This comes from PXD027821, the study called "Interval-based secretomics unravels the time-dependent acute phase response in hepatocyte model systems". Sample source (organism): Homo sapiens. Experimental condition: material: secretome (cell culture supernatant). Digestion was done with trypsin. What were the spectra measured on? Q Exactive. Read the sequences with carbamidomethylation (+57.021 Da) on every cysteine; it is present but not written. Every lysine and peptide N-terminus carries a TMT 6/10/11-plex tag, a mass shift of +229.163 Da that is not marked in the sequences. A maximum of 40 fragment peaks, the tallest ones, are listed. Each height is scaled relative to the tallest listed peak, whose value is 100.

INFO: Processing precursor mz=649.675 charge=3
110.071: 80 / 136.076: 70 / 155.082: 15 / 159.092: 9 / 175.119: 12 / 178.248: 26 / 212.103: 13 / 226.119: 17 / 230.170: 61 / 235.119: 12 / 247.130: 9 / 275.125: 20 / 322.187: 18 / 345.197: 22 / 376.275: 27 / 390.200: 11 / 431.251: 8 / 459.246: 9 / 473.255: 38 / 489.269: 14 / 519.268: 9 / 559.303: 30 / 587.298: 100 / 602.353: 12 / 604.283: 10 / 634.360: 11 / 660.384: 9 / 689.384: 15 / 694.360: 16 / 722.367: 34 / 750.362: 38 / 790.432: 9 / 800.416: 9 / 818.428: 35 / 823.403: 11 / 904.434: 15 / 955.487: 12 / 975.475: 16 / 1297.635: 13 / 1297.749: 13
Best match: CVISEHMQVEEK (99%)
Modified residues: only the fixed ones; Theoretical neutral mass: 1946.0007 Da; Backbone bonds with an ion: 9 of 11; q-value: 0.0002; From protein: Gasdermin-E (GSDME, O60443); Organism: Homo sapiens; Neutral mass: 1946.003 Da; Stretches of unproven order: Q8-V9
Peak labels:
110.071: 80 H immonium / 136.076: 70 n/a / 155.082: 15 n/a / 159.092: 9 n/a / 175.119: 12 n/a / 178.248: 26 n/a / 212.103: 13 n/a / 226.119: 17 n/a / 230.170: 61 cleaved tag / 235.119: 12 n/a / 247.130: 9 n/a / 275.125: 20 n/a / 322.187: 18 n/a / 345.197: 22 n/a / 376.275: 27 y(1) / 390.200: 11 b(1) / 431.251: 8 y(5)^2 / 459.246: 9 n/a / 473.255: 38 n/a / 489.269: 14 b(2) / 519.268: 9 n/a / 559.303: 30 n/a / 587.298: 100 n/a / 602.353: 12 b(3) / 604.283: 10 n/a / 634.360: 11 y(3) / 660.384: 9 n/a / 689.384: 15 b(4) / 694.360: 16 n/a / 722.367: 34 n/a / 750.362: 38 n/a / 790.432: 9 a(5) / 800.416: 9 b(5)-H2O / 818.428: 35 b(5) / 823.403: 11 n/a / 904.434: 15 n/a / 955.487: 12 b(6) / 975.475: 16 n/a / 1297.635: 13 n/a / 1297.749: 13 n/a